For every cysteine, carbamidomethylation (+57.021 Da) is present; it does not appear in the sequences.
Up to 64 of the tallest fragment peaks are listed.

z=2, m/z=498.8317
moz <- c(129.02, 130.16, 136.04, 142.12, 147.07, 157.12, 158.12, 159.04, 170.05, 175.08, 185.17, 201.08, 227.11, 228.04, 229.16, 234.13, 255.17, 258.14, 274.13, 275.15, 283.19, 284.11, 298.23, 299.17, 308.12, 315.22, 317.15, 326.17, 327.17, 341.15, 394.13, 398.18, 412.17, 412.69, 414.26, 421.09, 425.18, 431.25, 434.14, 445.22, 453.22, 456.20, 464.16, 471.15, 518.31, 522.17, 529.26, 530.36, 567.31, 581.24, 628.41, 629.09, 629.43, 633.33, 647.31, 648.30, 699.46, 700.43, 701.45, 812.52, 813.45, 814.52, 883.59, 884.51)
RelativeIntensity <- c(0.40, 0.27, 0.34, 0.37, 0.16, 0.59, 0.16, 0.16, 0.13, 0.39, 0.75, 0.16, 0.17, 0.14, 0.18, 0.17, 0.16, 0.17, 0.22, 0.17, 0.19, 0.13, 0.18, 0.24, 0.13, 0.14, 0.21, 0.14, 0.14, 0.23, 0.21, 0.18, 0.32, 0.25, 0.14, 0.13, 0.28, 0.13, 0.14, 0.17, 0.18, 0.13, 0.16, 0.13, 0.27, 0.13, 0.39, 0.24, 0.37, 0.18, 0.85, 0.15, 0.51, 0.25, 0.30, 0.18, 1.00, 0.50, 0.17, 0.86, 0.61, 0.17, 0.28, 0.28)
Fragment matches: y1+ +R (175.08) | y4+ +QLI (529.26) | y5+ +V (628.41) | y6+ +A (699.46) | y7+ +L (812.52) | y8+ +A (883.59) | b2+ +LA (185.17) | b3+ +L (298.23) | a2+ or y1-H2O+ (157.12) | y6+ M+1 (700.43)
Leading candidate: LALAVQLIR
ID confidence: firm
Modified residues: none
Elemental formula: C46H85N13O11
Explained intensity: 34%
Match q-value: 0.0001
Observed mass: 995.649 Da

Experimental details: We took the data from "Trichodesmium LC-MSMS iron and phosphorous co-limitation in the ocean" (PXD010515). The sample was obtained from Trichodesmium erythraeum IMS101. Experimental condition: strain: IMS101. The protease here was trypsin. The measurements were made on Orbitrap Fusion. Fragment masses are of low resolution, good to about 0.5 m/z.